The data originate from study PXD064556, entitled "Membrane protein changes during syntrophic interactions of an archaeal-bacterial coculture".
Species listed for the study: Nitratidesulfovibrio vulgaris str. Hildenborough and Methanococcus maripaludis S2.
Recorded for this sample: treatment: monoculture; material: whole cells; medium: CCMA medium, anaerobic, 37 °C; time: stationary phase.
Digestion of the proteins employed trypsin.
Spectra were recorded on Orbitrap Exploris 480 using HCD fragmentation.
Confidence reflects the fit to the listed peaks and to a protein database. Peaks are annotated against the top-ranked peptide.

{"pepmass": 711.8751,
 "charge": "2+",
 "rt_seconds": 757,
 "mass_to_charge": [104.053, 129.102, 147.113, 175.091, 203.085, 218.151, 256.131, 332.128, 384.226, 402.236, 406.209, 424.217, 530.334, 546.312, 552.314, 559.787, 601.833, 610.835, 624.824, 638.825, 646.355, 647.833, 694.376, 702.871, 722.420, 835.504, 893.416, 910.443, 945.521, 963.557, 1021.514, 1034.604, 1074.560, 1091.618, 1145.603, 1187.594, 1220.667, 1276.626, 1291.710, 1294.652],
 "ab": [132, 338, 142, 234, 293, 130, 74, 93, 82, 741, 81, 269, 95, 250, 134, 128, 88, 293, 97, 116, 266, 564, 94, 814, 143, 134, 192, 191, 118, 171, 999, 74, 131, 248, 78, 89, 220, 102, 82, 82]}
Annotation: -
Peptide: no confident match
Neutral mass: 1421.736 Da